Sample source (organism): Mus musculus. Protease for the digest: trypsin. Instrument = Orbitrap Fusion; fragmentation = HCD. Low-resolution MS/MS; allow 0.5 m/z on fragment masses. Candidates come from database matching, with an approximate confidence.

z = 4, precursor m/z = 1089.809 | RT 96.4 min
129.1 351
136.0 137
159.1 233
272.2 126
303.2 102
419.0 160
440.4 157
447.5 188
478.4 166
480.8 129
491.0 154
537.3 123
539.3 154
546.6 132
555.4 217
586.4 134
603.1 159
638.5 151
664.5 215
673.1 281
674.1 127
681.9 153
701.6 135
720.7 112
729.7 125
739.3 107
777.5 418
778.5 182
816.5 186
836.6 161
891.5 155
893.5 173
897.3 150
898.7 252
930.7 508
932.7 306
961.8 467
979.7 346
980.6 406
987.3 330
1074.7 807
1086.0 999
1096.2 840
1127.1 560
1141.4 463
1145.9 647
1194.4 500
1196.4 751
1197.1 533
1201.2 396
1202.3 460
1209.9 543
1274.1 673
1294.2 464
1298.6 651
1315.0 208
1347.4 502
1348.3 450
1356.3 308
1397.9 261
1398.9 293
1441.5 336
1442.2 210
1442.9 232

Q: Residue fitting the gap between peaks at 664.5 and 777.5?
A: Observed 113.0, residue mass 113.1, matched to leucine or isoleucine (L/I).

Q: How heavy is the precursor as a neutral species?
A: Multiplying (m/z − 1.00728) by 4 gives a neutral mass of 4355.207 Da.

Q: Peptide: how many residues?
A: Its length is 38 residues.

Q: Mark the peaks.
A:
129.1 → y(1)-H2O
136.0 → Imm-Y
159.1 → Imm-W
303.2 → y(2)
419.0 → y(7)++
440.4 → y(3)
447.5 → y(8)++
478.4 → b(4)
491.0 → y(9)++
539.3 → y(4)
555.4 → y(10)++
603.1 → b(11)++
638.5 → b(12)++
664.5 → b(5)
681.9 → b(13)++
739.3 → y(6)
777.5 → b(6)
778.5 → b(6) isotope
816.5 → b(7)-H2O
836.6 → y(7)
891.5 → b(8)
893.5 → y(8)
898.7 → y(22)+++
930.7 → y(16)++
980.6 → y(9)
987.3 → y(17)++
1127.1 → y(29)+++
1145.9 → y(19)++
1209.9 → y(20)++
1274.1 → y(21)++
1347.4 → y(22)++
1397.9 → y(23)++
1441.5 → y(24)++

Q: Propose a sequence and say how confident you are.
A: KYSVWIGGSILASLSTFQQMWISKQEYDESGPSIVHRK
Posterior probability: 99%